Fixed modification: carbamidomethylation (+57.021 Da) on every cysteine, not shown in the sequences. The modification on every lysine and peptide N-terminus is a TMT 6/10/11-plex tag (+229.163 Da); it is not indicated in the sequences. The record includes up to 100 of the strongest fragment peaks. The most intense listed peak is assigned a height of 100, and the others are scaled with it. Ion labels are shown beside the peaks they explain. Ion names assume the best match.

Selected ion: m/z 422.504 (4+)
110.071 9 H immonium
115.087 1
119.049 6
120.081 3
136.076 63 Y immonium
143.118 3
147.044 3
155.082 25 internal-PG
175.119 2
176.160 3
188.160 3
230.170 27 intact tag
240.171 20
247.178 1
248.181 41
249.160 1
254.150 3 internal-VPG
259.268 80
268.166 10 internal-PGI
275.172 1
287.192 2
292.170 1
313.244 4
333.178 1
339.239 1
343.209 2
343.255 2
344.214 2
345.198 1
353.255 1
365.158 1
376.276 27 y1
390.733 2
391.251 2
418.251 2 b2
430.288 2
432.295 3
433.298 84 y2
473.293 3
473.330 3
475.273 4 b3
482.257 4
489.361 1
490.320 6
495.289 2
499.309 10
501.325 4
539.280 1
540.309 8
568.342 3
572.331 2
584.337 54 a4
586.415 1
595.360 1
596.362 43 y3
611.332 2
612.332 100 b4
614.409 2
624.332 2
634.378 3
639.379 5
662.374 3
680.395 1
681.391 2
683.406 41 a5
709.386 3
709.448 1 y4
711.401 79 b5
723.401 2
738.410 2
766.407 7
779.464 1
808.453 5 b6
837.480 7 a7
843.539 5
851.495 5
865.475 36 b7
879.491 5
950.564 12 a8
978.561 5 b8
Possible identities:
1) TSGHVPGIIYGK (confidence 0.99)
Formula: C72[13C]8H129N17[15N]2O20; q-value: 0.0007; Precursor neutral mass: 1685.987 Da

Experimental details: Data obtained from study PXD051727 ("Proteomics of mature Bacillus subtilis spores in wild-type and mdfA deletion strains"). Sample from Bacillus subtilis PY79. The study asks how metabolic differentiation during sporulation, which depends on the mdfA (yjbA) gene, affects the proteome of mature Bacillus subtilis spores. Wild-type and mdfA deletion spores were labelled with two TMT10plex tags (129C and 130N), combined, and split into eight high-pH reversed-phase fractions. Sample conditions: strain: PY79; material: mature spores; extract: high pH reversed-phase peptide fraction; fraction: 5. The proteins had been digested by trypsin. Instrument | Orbitrap Fusion.